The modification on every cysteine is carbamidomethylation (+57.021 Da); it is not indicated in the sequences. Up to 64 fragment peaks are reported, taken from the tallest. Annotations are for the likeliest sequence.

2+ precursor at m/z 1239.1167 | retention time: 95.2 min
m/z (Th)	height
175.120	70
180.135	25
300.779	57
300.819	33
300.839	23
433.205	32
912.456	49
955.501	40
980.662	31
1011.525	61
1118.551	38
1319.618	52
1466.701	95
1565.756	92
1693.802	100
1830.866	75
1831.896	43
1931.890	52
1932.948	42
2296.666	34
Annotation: 175.12 = y1; 955.50 = y8; 1118.55 = y9; 1319.62 = y11; 1466.70 = y12; 1565.76 = y13; 1693.80 = y14; 1830.87 = y15; 1931.89 = y16; 433.21 = b4; 912.46 = b8; 1011.53 = b9
Ranked matches: {"TSPFLTHQVFNSYHSETNLVR": "good"}
Modifications: none
Formula: C111H165N31O34
Monoisotopic mass: 2476.2135 Da
Precursor error: +2.1 ppm
Matched intensity: 72%
Neutral mass: 2476.219 Da

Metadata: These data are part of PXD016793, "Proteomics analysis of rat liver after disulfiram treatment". The sample originates from Rattus norvegicus. The sample: strain: Sprague-Dawley; material: liver; treatment: none (standard diet alone); dose: 0 mg/kg body weight; medium: standard diet; time: 12 weeks. The enzyme used for digestion was trypsin. Instrument: Q Exactive, HCD.